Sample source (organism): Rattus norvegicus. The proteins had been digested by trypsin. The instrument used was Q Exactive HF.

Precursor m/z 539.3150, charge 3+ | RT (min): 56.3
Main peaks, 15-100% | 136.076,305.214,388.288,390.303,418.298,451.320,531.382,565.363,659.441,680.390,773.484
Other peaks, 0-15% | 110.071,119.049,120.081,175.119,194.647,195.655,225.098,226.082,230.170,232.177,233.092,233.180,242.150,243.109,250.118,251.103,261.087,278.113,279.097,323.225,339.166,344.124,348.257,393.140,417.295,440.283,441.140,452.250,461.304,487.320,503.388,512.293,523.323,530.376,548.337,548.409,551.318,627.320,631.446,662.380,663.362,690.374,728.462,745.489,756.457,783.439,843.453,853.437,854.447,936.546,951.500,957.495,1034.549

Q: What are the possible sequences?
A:
1) [TMTpro]-ILQNYDNK[TMTpro] [99%]

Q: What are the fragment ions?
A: 136.076 [imm Y], 242.150 [int. LQ], 243.109 [int. QN], 250.118 [int. NY-CO], 251.103 [int. YD-CO], 278.113 [int. NY], 279.097 [int. YD], 305.214 [tag ion], 390.303 [a1], 393.140 [int. NYD], 418.298 [b1], 451.320 [y1], 503.388 [a2], 531.382 [b2], 548.337 [y2-NH3], 565.363 [y2], 631.446 [a3], 659.441 [b3], 662.380 [y3-H2O], 663.362 [y3-NH3], 680.390 [y3], 745.489 [a4], 756.457 [b4-NH3], 773.484 [b4], 843.453 [y4], 936.546 [b5], 957.495 [y5], 1034.549 [b6-NH3]

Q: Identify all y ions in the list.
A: y1, y2, y3, y4 and y5.

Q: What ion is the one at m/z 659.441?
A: The annotation at m/z 659.441 is b3, which stands for the first 3 residues (ILQ), charge 1+.

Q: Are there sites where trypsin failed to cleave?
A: None present.

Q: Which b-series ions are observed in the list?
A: b1, b2, b3, b4 and b5.